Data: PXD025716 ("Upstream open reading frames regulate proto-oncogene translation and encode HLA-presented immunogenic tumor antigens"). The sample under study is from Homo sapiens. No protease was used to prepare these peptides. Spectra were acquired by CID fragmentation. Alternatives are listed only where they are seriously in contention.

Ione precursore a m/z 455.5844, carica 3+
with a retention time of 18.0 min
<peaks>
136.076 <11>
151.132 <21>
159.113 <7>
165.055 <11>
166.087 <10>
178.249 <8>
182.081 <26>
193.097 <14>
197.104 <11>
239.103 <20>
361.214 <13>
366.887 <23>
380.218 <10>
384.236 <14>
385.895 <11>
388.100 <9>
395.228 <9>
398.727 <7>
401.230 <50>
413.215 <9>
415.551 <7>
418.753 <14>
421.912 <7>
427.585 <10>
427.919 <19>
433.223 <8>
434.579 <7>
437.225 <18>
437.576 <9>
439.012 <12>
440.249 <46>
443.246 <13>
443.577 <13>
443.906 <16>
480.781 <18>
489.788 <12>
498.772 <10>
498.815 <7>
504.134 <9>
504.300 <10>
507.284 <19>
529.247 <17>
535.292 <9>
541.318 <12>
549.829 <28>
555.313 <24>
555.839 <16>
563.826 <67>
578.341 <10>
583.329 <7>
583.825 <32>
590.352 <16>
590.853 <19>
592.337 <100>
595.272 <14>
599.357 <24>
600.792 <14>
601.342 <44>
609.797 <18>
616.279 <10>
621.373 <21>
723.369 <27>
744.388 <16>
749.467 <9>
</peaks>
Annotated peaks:
- 182.081: y1 +Y
- 239.103: y2 +G
- 621.373: y5 +RLL
- 749.467: y6 +K
- 418.753: y7(2+) +S
- 529.247: b5
- 616.279: b6 +S
- 507.284: b9(2+) +KRL
- 563.826: b10(2+) +L
- 592.337: b11(2+) +G
- 197.104: b2-NH3
- 498.772: b9-NH3(2+)
- 555.313: b10-NH3(2+)
- 583.329: b11-H2O(2+)
- 583.825: b11-NH3(2+)
- 136.076: imm(Y)
Putative peptide: GRNSNSKRLLGY
Estimated confidence: 0.99
Molecular formula: C57H97N21O18; Calculated monoisotopic mass: 1363.7320 Da; Mass error: -0.5 ppm; Intensity explained: 35%; Residues the ladder does not order: G1-N5, R8-L9